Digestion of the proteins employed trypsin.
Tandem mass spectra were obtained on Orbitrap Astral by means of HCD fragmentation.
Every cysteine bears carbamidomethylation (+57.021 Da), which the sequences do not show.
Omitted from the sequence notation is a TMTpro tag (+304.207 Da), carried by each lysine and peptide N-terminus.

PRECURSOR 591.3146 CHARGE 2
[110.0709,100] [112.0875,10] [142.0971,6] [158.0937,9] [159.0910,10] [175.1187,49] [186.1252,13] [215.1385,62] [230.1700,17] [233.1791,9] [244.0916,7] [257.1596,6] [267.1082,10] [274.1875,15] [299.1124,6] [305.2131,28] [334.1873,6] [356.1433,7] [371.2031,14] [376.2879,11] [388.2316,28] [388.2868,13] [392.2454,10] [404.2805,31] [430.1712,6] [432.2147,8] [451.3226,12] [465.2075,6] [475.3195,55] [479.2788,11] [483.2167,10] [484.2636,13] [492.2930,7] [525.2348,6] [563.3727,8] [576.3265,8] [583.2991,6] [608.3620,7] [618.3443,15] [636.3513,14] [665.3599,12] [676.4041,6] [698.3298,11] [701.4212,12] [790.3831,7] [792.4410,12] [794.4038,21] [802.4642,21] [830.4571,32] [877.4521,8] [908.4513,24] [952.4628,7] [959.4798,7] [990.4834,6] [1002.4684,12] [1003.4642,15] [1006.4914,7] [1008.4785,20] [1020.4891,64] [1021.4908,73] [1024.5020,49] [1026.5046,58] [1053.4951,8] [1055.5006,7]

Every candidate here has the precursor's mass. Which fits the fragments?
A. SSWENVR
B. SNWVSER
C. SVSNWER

The answer is A. The b and y ions that match come to 9 for A, 3 for B and 3 for C.

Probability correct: 0.99
Matched peaks:
  112.0875 imm R-NH3
  158.0937 y1-NH3
  159.0910 imm W
  175.1187 y1
  257.1596 y2-NH3
  274.1875 y2
  305.2131 tag ion
  371.2031 y3-NH3
  388.2316 y3
  392.2454 b1
  479.2788 b2
  665.3599 b3
  790.3831 y6
  794.4038 b4
  908.4513 b5
  990.4834 b6-NH3